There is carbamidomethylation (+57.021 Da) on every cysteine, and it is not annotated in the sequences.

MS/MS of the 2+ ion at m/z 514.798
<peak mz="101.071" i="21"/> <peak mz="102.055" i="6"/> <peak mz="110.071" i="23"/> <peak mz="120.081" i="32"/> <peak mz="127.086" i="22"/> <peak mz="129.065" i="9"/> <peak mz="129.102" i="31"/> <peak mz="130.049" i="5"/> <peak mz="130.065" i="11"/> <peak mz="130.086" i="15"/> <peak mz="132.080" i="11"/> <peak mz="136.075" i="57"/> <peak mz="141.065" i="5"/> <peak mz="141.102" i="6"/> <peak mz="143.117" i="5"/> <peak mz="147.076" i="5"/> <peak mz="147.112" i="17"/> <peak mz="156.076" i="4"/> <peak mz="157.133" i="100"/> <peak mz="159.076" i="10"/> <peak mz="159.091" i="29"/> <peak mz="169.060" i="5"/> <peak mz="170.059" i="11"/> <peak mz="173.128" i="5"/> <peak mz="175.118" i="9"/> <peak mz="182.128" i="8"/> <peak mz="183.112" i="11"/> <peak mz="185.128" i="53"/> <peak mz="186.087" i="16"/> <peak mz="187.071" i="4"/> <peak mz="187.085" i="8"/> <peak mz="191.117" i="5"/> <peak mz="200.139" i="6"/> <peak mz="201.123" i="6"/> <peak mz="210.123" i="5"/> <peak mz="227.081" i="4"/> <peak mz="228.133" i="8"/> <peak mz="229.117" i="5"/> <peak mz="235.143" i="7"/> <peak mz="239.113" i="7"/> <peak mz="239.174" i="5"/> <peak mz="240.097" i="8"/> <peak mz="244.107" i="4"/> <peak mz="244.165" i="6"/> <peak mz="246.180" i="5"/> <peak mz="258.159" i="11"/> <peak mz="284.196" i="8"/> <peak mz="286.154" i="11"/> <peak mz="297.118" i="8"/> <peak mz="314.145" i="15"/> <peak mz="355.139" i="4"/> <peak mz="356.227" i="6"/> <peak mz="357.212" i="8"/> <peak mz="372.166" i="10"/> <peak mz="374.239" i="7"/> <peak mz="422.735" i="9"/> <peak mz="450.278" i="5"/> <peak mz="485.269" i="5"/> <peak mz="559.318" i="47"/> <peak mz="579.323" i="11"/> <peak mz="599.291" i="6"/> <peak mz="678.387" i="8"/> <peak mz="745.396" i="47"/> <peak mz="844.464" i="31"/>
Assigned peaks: 147.112 -> y1, 246.180 -> y2, 374.239 -> y3, 559.318 -> y5, 745.396 -> y6, 844.464 -> y7, 422.735 -> y7^2+, 185.128 -> b2, 284.196 -> b3, 129.102 -> y1-H2O, 130.086 -> y1-NH3, 356.227 -> y3-H2O, 357.212 -> y3-NH3, 485.269 -> y4-NH3, 157.133 -> a2, 186.087 -> int(GQ), 200.139 -> int(QV-CO), 228.133 -> int(QV), 244.107 -> int(WG), 258.159 -> int(VW-CO), 286.154 -> int(VW), 314.145 -> int(GQQ), 372.166 -> int(WGQ), 101.071 -> imm. Q, 159.091 -> imm. W
Sequence: AIVWGQQVK [99%]
Share of listed intensity explained: 58%; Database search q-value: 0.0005; Precursor neutral mass: 1027.581 Da

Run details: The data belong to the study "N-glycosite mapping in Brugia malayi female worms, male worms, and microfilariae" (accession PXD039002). Derived from Brugia malayi. Sample details: material: microfilariae; time: microfilariae; treatment: PNGase F deglycosylation in 18O water; extract: total tryptic peptides (no enrichment). Peptides were produced with trypsin as the protease. Mass spectrometer: Q Exactive. Fragmentation method: HCD.